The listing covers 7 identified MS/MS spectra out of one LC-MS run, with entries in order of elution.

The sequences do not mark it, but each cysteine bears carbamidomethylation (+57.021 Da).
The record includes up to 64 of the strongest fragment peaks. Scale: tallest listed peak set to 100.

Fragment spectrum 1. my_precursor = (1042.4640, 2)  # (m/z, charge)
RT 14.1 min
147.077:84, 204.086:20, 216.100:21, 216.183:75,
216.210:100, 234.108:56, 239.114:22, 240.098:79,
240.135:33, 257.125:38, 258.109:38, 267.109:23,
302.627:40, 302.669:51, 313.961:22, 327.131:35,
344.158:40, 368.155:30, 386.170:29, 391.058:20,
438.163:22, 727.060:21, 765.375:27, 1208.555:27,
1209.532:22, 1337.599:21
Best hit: EKLQEHEEGQEQEQQSQ (good, 90%)
Theoretical neutral mass: 2082.9090 Da; Matched intensity: 34%; Protein's organism: Echinococcus multilocularis
Assignments:
147.077:84 = y1, 204.086:20 = n/a, 216.100:21 = y2-H2O, 216.183:75 = n/a,
216.210:100 = n/a, 234.108:56 = y2, 239.114:22 = n/a, 240.098:79 = n/a,
240.135:33 = b2-H2O, 257.125:38 = n/a, 258.109:38 = n/a, 267.109:23 = n/a,
302.627:40 = n/a, 302.669:51 = n/a, 313.961:22 = n/a, 327.131:35 = n/a,
344.158:40 = y3-H2O, 368.155:30 = internal QEQ-H2O, 386.170:29 = internal QEQ, 391.058:20 = n/a,
438.163:22 = n/a, 727.060:21 = n/a, 765.375:27 = n/a, 1208.555:27 = b10,
1209.532:22 = n/a, 1337.599:21 = b11

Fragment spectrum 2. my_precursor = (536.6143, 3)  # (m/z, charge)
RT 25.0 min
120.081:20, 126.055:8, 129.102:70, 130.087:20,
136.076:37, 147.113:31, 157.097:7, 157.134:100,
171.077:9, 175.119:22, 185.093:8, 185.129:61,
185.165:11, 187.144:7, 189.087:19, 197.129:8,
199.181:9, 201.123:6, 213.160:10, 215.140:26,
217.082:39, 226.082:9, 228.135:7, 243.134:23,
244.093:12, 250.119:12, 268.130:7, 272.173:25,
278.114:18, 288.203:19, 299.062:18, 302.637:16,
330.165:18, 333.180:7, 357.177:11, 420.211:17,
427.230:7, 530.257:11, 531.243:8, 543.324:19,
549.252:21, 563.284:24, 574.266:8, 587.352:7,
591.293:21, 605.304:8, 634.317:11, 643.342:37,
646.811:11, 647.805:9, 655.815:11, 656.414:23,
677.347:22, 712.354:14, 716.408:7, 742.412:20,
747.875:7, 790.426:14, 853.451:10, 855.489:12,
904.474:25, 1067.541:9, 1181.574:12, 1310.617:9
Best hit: LALENYNLKESGEK (firm, 99%)
Theoretical neutral mass: 1606.8203 Da; Matched intensity: 61%; Protein's organism: Echinococcus multilocularis
Assignments:
120.081:20 = n/a, 126.055:8 = n/a, 129.102:70 = y1-H2O, 130.087:20 = y1-NH3,
136.076:37 = Imm-Y, 147.113:31 = y1, 157.097:7 = n/a, 157.134:100 = a2,
171.077:9 = n/a, 175.119:22 = n/a, 185.093:8 = n/a, 185.129:61 = b2,
185.165:11 = n/a, 187.144:7 = n/a, 189.087:19 = internal ES-CO, 197.129:8 = n/a,
199.181:9 = n/a, 201.123:6 = n/a, 213.160:10 = n/a, 215.140:26 = internal LE-CO,
217.082:39 = internal ES, 226.082:9 = internal EN-H2O, 228.135:7 = internal NL, 243.134:23 = internal LE,
244.093:12 = internal EN, 250.119:12 = internal NY-CO, 268.130:7 = n/a, 272.173:25 = n/a,
278.114:18 = internal NY, 288.203:19 = n/a, 299.062:18 = n/a, 302.637:16 = n/a,
330.165:18 = n/a, 333.180:7 = y3, 357.177:11 = internal LEN, 420.211:17 = y4,
427.230:7 = n/a, 530.257:11 = n/a, 531.243:8 = y5-H2O, 543.324:19 = n/a,
549.252:21 = y5, 563.284:24 = n/a, 574.266:8 = n/a, 587.352:7 = n/a,
591.293:21 = y10^2, 605.304:8 = n/a, 634.317:11 = n/a, 643.342:37 = n/a,
646.811:11 = y11-H2O^2, 647.805:9 = n/a, 655.815:11 = y11^2, 656.414:23 = n/a,
677.347:22 = y6, 712.354:14 = y12^2, 716.408:7 = n/a, 742.412:20 = n/a,
747.875:7 = y13^2, 790.426:14 = y7, 853.451:10 = n/a, 855.489:12 = n/a,
904.474:25 = y8, 1067.541:9 = y9, 1181.574:12 = y10, 1310.617:9 = y11

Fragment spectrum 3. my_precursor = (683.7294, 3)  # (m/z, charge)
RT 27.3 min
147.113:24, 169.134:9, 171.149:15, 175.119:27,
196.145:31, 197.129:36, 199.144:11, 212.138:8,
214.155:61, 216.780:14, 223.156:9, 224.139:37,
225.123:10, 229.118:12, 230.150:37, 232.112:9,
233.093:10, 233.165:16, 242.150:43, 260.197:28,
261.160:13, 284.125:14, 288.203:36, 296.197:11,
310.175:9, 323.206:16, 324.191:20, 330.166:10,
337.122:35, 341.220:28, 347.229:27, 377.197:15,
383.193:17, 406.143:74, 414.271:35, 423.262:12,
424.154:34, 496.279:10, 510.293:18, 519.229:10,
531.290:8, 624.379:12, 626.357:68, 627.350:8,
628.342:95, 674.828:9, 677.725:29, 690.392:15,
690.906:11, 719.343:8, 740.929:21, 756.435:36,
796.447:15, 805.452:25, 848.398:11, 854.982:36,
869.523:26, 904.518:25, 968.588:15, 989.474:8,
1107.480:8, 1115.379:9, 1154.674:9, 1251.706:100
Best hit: QLVVETKPGEVIKPNELR (firm, 99%)
Theoretical neutral mass: 2048.1630 Da; Matched intensity: 62%; Protein's organism: Echinococcus multilocularis
Assignments:
147.113:24 = n/a, 169.134:9 = n/a, 171.149:15 = internal VV-CO, 175.119:27 = y1,
196.145:31 = n/a, 197.129:36 = n/a, 199.144:11 = internal VV, 212.138:8 = internal TK-H2O,
214.155:61 = a2, 216.780:14 = n/a, 223.156:9 = n/a, 224.139:37 = b2-H2O,
225.123:10 = b2-NH3, 229.118:12 = internal VE, 230.150:37 = internal TK, 232.112:9 = n/a,
233.093:10 = n/a, 233.165:16 = n/a, 242.150:43 = b2, 260.197:28 = n/a,
261.160:13 = n/a, 284.125:14 = internal PGE, 288.203:36 = y2, 296.197:11 = n/a,
310.175:9 = n/a, 323.206:16 = b3-H2O, 324.191:20 = b3-NH3, 330.166:10 = internal VET,
337.122:35 = n/a, 341.220:28 = b3, 347.229:27 = n/a, 377.197:15 = n/a,
383.193:17 = internal PGEV, 406.143:74 = n/a, 414.271:35 = n/a, 423.262:12 = b4-NH3,
424.154:34 = n/a, 496.279:10 = internal PGEVI, 510.293:18 = n/a, 519.229:10 = n/a,
531.290:8 = y4, 624.379:12 = n/a, 626.357:68 = y11^2, 627.350:8 = n/a,
628.342:95 = y5, 674.828:9 = n/a, 677.725:29 = prec-H2O^3, 690.392:15 = n/a,
690.906:11 = n/a, 719.343:8 = n/a, 740.929:21 = y13^2, 756.435:36 = y6,
796.447:15 = y14-H2O^2, 805.452:25 = y14^2, 848.398:11 = n/a, 854.982:36 = y15^2,
869.523:26 = y7, 904.518:25 = y16^2, 968.588:15 = y8, 989.474:8 = n/a,
1107.480:8 = n/a, 1115.379:9 = n/a, 1154.674:9 = n/a, 1251.706:100 = y11

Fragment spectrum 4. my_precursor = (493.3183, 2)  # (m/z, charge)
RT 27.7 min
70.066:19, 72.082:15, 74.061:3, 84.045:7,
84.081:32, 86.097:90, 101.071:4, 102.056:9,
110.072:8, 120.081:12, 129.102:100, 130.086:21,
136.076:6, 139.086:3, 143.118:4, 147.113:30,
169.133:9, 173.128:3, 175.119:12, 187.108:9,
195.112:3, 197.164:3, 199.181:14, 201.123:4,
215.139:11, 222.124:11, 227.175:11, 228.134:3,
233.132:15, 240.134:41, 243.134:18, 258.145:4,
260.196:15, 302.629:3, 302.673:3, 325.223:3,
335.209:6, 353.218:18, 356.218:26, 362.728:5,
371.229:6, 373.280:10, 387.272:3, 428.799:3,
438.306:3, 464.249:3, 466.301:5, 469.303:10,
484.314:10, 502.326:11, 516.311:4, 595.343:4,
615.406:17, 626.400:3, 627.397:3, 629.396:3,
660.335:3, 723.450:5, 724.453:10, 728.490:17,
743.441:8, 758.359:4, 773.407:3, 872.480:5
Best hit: EKIIELLK (firm, 99%)
Theoretical neutral mass: 984.6219 Da; Matched intensity: 71%; Protein's organism: Echinococcus multilocularis
Assignments:
70.066:19 = n/a, 72.082:15 = n/a, 74.061:3 = n/a, 84.045:7 = Imm-E-H2O,
84.081:32 = Imm-K-NH3, 86.097:90 = Imm-L/I, 101.071:4 = n/a, 102.056:9 = a1,
110.072:8 = n/a, 120.081:12 = n/a, 129.102:100 = y1-H2O, 130.086:21 = y1-NH3,
136.076:6 = n/a, 139.086:3 = n/a, 143.118:4 = n/a, 147.113:30 = y1,
169.133:9 = n/a, 173.128:3 = n/a, 175.119:12 = n/a, 187.108:9 = n/a,
195.112:3 = n/a, 197.164:3 = n/a, 199.181:14 = internal II-CO, 201.123:4 = n/a,
215.139:11 = internal IE-CO, 222.124:11 = n/a, 227.175:11 = internal II, 228.134:3 = n/a,
233.132:15 = n/a, 240.134:41 = b2-H2O, 243.134:18 = internal IE, 258.145:4 = b2,
260.196:15 = y2, 302.629:3 = n/a, 302.673:3 = n/a, 325.223:3 = n/a,
335.209:6 = n/a, 353.218:18 = b3-H2O, 356.218:26 = internal IIE, 362.728:5 = n/a,
371.229:6 = b3, 373.280:10 = y3, 387.272:3 = n/a, 428.799:3 = y7^2,
438.306:3 = n/a, 464.249:3 = n/a, 466.301:5 = b4-H2O, 469.303:10 = internal IIEL,
484.314:10 = b4, 502.326:11 = y4, 516.311:4 = n/a, 595.343:4 = b5-H2O,
615.406:17 = y5, 626.400:3 = n/a, 627.397:3 = n/a, 629.396:3 = n/a,
660.335:3 = n/a, 723.450:5 = n/a, 724.453:10 = n/a, 728.490:17 = y6,
743.441:8 = n/a, 758.359:4 = n/a, 773.407:3 = n/a, 872.480:5 = n/a

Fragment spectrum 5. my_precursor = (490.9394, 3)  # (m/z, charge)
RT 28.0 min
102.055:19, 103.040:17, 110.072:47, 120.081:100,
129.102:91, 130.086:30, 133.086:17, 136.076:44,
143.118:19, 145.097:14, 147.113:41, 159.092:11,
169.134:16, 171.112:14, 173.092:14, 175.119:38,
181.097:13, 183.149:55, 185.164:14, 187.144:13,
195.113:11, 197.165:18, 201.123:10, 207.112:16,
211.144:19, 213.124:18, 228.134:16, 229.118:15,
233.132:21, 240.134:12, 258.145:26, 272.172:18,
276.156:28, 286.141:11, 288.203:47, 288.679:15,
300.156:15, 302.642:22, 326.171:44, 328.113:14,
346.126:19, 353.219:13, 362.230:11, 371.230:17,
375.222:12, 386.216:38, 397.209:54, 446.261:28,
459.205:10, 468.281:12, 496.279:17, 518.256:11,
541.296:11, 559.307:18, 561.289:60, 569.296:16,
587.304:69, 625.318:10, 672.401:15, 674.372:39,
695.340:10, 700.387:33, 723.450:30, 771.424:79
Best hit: KIESEIPLDAVEK (firm, 99%)
Theoretical neutral mass: 1469.7977 Da; Matched intensity: 52%; Protein's organism: Echinococcus multilocularis
Assignments:
102.055:19 = Imm-E, 103.040:17 = n/a, 110.072:47 = n/a, 120.081:100 = n/a,
129.102:91 = y1-H2O, 130.086:30 = y1-NH3, 133.086:17 = n/a, 136.076:44 = n/a,
143.118:19 = n/a, 145.097:14 = n/a, 147.113:41 = y1, 159.092:11 = n/a,
169.134:16 = n/a, 171.112:14 = n/a, 173.092:14 = n/a, 175.119:38 = n/a,
181.097:13 = n/a, 183.149:55 = n/a, 185.164:14 = n/a, 187.144:13 = n/a,
195.113:11 = n/a, 197.165:18 = n/a, 201.123:10 = n/a, 207.112:16 = n/a,
211.144:19 = n/a, 213.124:18 = n/a, 228.134:16 = n/a, 229.118:15 = n/a,
233.132:21 = n/a, 240.134:12 = n/a, 258.145:26 = y2-H2O, 272.172:18 = n/a,
276.156:28 = y2, 286.141:11 = internal DAV, 288.203:47 = n/a, 288.679:15 = n/a,
300.156:15 = internal LDA, 302.642:22 = n/a, 326.171:44 = internal PLD, 328.113:14 = internal ESE-H2O,
346.126:19 = internal ESE, 353.219:13 = b3-H2O, 362.230:11 = n/a, 371.230:17 = b3,
375.222:12 = y3, 386.216:38 = y7^2, 397.209:54 = internal PLDA, 446.261:28 = y4,
459.205:10 = internal IESE, 468.281:12 = n/a, 496.279:17 = internal PLDAV, 518.256:11 = n/a,
541.296:11 = n/a, 559.307:18 = a5, 561.289:60 = y5, 569.296:16 = b5-H2O,
587.304:69 = b5, 625.318:10 = internal PLDAVE, 672.401:15 = n/a, 674.372:39 = y6,
695.340:10 = n/a, 700.387:33 = b6, 723.450:30 = n/a, 771.424:79 = y7

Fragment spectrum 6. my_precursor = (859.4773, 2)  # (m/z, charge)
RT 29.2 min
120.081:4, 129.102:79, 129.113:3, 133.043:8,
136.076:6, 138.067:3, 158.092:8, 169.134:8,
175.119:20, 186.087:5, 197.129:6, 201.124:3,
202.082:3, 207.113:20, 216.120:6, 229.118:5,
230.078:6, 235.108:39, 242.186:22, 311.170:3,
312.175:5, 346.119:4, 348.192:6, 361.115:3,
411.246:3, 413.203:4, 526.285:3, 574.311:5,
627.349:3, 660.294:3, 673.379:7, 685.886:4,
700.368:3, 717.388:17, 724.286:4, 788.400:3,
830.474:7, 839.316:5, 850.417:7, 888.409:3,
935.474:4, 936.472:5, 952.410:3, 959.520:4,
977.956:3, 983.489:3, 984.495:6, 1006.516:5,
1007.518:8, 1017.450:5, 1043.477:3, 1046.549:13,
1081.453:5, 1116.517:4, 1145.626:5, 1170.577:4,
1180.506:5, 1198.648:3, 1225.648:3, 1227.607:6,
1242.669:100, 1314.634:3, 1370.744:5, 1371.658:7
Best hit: SFLKPVSEIPATTTAR (firm, 99%)
Theoretical neutral mass: 1716.9410 Da; Matched intensity: 53%; Protein's organism: Echinococcus multilocularis
Assignments:
120.081:4 = Imm-F, 129.102:79 = n/a, 129.113:3 = Imm-R, 133.043:8 = n/a,
136.076:6 = n/a, 138.067:3 = n/a, 158.092:8 = y1-NH3, 169.134:8 = internal PV-CO,
175.119:20 = y1, 186.087:5 = n/a, 197.129:6 = internal PV, 201.124:3 = n/a,
202.082:3 = n/a, 207.113:20 = a2, 216.120:6 = n/a, 229.118:5 = n/a,
230.078:6 = n/a, 235.108:39 = b2, 242.186:22 = internal LK, 311.170:3 = n/a,
312.175:5 = n/a, 346.119:4 = n/a, 348.192:6 = b3, 361.115:3 = n/a,
411.246:3 = n/a, 413.203:4 = internal PVSE, 526.285:3 = internal PVSEI, 574.311:5 = n/a,
627.349:3 = b12-NH3^2, 660.294:3 = n/a, 673.379:7 = n/a, 685.886:4 = y13^2,
700.368:3 = y7-NH3, 717.388:17 = y7, 724.286:4 = n/a, 788.400:3 = n/a,
830.474:7 = y8, 839.316:5 = n/a, 850.417:7 = n/a, 888.409:3 = n/a,
935.474:4 = n/a, 936.472:5 = n/a, 952.410:3 = n/a, 959.520:4 = y9,
977.956:3 = n/a, 983.489:3 = n/a, 984.495:6 = n/a, 1006.516:5 = n/a,
1007.518:8 = n/a, 1017.450:5 = n/a, 1043.477:3 = n/a, 1046.549:13 = y10,
1081.453:5 = n/a, 1116.517:4 = n/a, 1145.626:5 = y11, 1170.577:4 = n/a,
1180.506:5 = n/a, 1198.648:3 = n/a, 1225.648:3 = y12-NH3, 1227.607:6 = n/a,
1242.669:100 = y12, 1314.634:3 = n/a, 1370.744:5 = n/a, 1371.658:7 = n/a

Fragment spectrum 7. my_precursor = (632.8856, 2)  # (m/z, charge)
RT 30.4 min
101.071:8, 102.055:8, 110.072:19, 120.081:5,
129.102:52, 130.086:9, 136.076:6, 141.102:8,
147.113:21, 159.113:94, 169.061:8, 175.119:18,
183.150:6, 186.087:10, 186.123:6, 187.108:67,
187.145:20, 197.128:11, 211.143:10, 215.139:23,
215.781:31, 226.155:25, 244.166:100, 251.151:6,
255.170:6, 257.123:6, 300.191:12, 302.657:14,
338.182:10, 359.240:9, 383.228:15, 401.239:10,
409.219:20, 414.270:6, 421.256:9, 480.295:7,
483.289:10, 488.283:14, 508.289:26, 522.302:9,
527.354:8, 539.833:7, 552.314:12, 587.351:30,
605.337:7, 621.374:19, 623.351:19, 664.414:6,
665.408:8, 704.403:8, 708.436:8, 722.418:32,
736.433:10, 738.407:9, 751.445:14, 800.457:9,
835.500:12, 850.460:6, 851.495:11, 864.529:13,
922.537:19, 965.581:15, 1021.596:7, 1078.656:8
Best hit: SVITLSHLAVPK (firm, 99%)
Theoretical neutral mass: 1263.7551 Da; Matched intensity: 62%; Protein's organism: Echinococcus multilocularis
Assignments:
101.071:8 = n/a, 102.055:8 = n/a, 110.072:19 = Imm-H, 120.081:5 = n/a,
129.102:52 = y1-H2O, 130.086:9 = y1-NH3, 136.076:6 = n/a, 141.102:8 = n/a,
147.113:21 = y1, 159.113:94 = a2, 169.061:8 = n/a, 175.119:18 = n/a,
183.150:6 = n/a, 186.087:10 = n/a, 186.123:6 = n/a, 187.108:67 = b2,
187.145:20 = internal IT-CO, 197.128:11 = internal VP, 211.143:10 = n/a, 215.139:23 = internal IT,
215.781:31 = n/a, 226.155:25 = y2-H2O, 244.166:100 = y2, 251.151:6 = internal HL,
255.170:6 = n/a, 257.123:6 = n/a, 300.191:12 = b3, 302.657:14 = n/a,
338.182:10 = internal LSH, 359.240:9 = n/a, 383.228:15 = b4-H2O, 401.239:10 = b4,
409.219:20 = internal SHLA, 414.270:6 = y4, 421.256:9 = internal HLAV, 480.295:7 = n/a,
483.289:10 = y9^2, 488.283:14 = n/a, 508.289:26 = n/a, 522.302:9 = n/a,
527.354:8 = y5, 539.833:7 = y10^2, 552.314:12 = n/a, 587.351:30 = n/a,
605.337:7 = n/a, 621.374:19 = n/a, 623.351:19 = n/a, 664.414:6 = y6,
665.408:8 = n/a, 704.403:8 = n/a, 708.436:8 = n/a, 722.418:32 = n/a,
736.433:10 = n/a, 738.407:9 = b7, 751.445:14 = y7, 800.457:9 = n/a,
835.500:12 = n/a, 850.460:6 = n/a, 851.495:11 = b8, 864.529:13 = y8,
922.537:19 = b9, 965.581:15 = y9, 1021.596:7 = b10, 1078.656:8 = y10

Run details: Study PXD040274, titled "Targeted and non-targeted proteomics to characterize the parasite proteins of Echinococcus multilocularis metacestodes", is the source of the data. Species of origin: Echinococcus multilocularis. Vesicle tissue lysed in 8 M urea, reduced, alkylated, short SDS-PAGE, lane cut into five slices, in-gel trypsin digestion; nanoLC C18 40-min gradient on Q Exactive, data-dependent top-10 label-free acquisition. Conditions of this sample: material: metacestode vesicle tissue; method: nanoLC C18, Q Exactive, data-dependent label-free. enzyme=trypsin. Note that fragmentation was by HCD.